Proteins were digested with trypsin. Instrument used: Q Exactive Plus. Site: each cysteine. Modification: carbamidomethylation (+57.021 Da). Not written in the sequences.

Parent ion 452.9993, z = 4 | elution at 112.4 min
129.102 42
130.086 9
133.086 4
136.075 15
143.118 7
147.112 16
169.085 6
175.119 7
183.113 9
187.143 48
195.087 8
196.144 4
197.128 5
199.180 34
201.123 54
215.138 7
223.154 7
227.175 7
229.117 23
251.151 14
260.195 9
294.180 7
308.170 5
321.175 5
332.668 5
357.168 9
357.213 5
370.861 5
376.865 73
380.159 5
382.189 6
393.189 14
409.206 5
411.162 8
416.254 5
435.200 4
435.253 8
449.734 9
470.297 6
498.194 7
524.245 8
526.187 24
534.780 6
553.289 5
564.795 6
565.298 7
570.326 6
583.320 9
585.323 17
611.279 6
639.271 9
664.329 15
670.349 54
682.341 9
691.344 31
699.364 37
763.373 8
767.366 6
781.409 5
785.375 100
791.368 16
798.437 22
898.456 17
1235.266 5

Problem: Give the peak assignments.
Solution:
129.102  y1-H2O
130.086  y1-NH3
147.112  y1
195.087  GH internal
199.180  LL-CO internal
201.123  a2
223.154  HI-CO internal
227.175  LL internal
229.117  b2
251.151  HI internal
260.195  y2
308.170  GHI internal
357.213  b3
393.189  y7^2+
411.162  SEGH internal
449.734  y8^2+
470.297  b4
565.298  y5-H2O
583.320  y5
585.323  b5
670.349  y6
682.341  b6-NH3
699.364  b6
767.366  y7-H2O
781.409  b7-NH3
785.375  y7
798.437  b7
898.456  y8

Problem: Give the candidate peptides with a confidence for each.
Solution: DLKLDNVLLDSEGHIK
P(correct): 0.99

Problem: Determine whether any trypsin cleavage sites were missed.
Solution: It contains 1, located after K3.

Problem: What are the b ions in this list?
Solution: b2, b3, b4, b5, b6 and b7.

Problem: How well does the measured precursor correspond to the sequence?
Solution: The deviation from the calculated m/z of 452.9993 is +0.1 ppm.

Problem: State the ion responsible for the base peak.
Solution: The ion y7 accounts for m/z 785.375: the last 7 residues (DSEGHIK), charge 1+.